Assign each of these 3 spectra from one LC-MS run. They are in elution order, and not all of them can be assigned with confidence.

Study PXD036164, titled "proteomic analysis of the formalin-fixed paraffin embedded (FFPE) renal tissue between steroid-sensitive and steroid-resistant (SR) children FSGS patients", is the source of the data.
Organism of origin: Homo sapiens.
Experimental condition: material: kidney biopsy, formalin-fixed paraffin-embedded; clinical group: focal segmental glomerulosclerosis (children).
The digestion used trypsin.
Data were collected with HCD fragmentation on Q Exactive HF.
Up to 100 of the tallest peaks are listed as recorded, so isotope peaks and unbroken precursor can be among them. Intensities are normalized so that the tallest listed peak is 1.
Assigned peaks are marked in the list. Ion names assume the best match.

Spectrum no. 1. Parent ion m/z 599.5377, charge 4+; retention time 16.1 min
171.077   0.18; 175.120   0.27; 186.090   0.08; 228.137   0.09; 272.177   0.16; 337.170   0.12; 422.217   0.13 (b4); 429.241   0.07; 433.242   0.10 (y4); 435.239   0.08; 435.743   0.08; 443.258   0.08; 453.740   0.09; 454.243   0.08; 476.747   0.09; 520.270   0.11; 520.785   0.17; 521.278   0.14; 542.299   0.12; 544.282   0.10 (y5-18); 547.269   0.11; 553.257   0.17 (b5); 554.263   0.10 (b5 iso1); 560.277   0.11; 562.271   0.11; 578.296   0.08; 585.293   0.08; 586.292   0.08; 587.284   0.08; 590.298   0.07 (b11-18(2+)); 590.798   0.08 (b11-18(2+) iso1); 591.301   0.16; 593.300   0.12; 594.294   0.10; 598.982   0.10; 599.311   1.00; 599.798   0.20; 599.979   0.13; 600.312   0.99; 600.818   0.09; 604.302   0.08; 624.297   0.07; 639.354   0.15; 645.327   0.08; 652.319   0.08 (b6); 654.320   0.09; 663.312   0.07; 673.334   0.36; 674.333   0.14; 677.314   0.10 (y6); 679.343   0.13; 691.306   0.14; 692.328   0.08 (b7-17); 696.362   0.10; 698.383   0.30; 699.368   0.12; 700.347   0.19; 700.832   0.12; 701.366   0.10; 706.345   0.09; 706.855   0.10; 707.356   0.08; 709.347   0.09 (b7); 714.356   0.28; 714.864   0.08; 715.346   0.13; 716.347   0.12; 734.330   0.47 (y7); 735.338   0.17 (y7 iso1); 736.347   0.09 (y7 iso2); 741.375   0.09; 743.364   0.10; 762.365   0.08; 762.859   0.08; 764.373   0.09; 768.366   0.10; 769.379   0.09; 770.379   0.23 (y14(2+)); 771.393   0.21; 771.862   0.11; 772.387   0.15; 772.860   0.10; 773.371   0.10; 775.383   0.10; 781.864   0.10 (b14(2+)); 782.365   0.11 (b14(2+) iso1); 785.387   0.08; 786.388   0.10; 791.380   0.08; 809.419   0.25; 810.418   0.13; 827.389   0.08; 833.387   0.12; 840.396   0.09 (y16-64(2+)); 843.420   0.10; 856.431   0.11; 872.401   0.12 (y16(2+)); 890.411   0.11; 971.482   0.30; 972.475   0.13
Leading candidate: HQGVMVGM(ox)GQK(me2)DSYVGDEAQSK 0.35; or something else 0.65

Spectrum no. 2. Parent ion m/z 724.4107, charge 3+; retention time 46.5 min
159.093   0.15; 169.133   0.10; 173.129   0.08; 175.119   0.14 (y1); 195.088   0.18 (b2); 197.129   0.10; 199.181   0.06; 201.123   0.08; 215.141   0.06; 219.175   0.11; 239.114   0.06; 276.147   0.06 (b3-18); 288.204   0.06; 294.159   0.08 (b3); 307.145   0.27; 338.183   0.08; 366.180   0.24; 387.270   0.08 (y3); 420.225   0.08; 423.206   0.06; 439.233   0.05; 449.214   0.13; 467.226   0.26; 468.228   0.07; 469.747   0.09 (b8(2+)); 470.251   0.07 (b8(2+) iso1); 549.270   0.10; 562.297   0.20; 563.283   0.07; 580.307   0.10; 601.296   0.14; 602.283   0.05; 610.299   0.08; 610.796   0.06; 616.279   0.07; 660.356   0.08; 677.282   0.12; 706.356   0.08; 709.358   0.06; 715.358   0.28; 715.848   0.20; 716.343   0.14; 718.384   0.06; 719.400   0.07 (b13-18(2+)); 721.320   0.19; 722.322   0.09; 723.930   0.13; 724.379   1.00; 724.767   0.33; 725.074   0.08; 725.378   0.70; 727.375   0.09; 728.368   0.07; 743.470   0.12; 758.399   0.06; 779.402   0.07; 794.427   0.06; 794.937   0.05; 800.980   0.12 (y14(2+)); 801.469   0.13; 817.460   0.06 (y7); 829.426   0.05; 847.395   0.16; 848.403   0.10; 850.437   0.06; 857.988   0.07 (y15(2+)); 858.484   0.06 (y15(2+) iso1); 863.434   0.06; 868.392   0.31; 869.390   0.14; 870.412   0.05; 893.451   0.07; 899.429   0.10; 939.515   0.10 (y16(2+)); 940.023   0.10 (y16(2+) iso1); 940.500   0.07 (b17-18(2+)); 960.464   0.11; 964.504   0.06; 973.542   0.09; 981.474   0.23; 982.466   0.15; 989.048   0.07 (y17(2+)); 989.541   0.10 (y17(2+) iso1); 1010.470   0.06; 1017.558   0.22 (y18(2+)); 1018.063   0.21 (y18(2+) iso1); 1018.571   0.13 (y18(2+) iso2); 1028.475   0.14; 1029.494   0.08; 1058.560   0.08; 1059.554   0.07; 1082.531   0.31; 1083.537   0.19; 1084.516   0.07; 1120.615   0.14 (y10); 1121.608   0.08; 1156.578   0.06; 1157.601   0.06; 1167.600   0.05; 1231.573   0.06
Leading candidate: HGVYNPNK(me2)IFGVTTLDIVR 0.85; or something else 0.15
Elemental formula: C100H159N27O27 | Explained intensity: 18% | Backbone bonds with an ion: 10 of 18 | Order taken from the database: P6-K8, F10-V12, T13-D16, I17-V18

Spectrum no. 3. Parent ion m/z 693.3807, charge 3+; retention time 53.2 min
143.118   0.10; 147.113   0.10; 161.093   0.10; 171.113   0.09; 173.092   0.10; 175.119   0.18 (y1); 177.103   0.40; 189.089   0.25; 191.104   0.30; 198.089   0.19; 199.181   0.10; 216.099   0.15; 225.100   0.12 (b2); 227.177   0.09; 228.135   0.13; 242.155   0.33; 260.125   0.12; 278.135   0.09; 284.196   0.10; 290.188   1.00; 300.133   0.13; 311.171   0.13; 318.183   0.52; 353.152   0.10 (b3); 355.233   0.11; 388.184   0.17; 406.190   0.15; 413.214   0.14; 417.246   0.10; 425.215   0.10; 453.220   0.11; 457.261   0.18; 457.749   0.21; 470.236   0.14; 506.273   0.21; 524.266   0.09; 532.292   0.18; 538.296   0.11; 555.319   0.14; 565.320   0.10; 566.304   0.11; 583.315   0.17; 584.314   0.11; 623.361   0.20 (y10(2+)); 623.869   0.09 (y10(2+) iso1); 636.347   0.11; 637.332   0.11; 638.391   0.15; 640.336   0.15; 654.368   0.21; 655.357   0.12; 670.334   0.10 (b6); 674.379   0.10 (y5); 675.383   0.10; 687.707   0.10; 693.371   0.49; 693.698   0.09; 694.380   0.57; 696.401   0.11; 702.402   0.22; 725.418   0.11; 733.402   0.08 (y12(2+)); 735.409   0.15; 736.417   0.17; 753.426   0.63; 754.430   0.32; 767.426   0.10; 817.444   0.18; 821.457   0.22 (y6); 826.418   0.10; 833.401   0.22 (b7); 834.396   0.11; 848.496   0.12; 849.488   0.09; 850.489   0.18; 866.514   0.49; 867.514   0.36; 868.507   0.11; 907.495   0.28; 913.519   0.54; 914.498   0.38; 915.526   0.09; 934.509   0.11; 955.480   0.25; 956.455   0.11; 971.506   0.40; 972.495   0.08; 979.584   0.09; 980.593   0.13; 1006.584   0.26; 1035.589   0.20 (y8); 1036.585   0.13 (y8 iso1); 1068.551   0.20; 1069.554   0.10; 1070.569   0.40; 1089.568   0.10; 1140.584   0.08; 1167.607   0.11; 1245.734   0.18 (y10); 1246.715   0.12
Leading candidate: HSQFIGYPITLFVEK(me)ER 0.20; or HSQFIGYPITLFVEKE(me)R 0.15; or HSQFIGYPITLFVE(me)KER 0.05; or something else 0.60